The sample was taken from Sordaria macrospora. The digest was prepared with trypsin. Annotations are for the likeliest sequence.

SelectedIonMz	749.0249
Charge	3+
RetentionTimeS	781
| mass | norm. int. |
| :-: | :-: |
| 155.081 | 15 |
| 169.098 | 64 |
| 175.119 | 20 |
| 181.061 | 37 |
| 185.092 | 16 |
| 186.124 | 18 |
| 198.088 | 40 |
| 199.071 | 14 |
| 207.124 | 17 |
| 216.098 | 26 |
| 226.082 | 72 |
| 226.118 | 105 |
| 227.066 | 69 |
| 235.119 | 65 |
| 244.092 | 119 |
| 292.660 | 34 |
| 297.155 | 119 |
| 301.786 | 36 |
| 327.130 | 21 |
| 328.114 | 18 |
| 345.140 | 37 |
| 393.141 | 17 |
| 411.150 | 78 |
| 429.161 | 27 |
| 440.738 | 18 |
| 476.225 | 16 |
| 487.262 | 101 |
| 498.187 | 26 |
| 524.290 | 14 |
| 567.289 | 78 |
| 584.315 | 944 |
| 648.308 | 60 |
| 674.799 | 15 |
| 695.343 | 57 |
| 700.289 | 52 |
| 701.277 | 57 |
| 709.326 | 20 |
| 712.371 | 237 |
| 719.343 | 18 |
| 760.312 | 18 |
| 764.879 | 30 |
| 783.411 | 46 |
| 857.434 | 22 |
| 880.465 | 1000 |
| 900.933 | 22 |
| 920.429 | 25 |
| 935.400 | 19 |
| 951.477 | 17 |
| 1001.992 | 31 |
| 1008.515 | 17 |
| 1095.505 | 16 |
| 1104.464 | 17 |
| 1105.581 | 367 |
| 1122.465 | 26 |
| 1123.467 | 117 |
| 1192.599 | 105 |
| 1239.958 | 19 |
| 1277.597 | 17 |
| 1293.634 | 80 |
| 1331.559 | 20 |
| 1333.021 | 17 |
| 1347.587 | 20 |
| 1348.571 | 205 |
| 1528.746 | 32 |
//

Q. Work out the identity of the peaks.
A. 175.119 y1, 487.262 y4, 584.315 y5, 292.660 y5++, 712.371 y6, 783.411 y7, 880.465 y8, 440.738 y8++, 1008.515 y9, 1105.581 y10, 1192.599 y11, 1293.634 y12, 244.092 b2, 345.140 b3, 567.289 y5-NH3, 695.343 y6-NH3, 226.082 b2-H2O, 227.066 b2-NH3, 327.130 b3-H2O, 328.114 b3-NH3, 429.161 b4-NH3, 700.289 b7-H2O, 701.277 b7-NH3, 935.400 b9-NH3, 1122.465 b11-H2O, 1123.467 b11-NH3, 1347.587 b13-H2O, 1348.571 b13-NH3, 674.799 b13-NH3++, 216.098 a2, 169.098 int(AP), 185.092 int(SP), 207.124 int(PH-CO), 226.118 int(PQ), 235.119 int(PH), 297.155 int(QPA), 648.308 int(PHTSPQ)

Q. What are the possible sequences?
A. {"QDTTSNAPHTSPQPAQPPSQR": "99%"}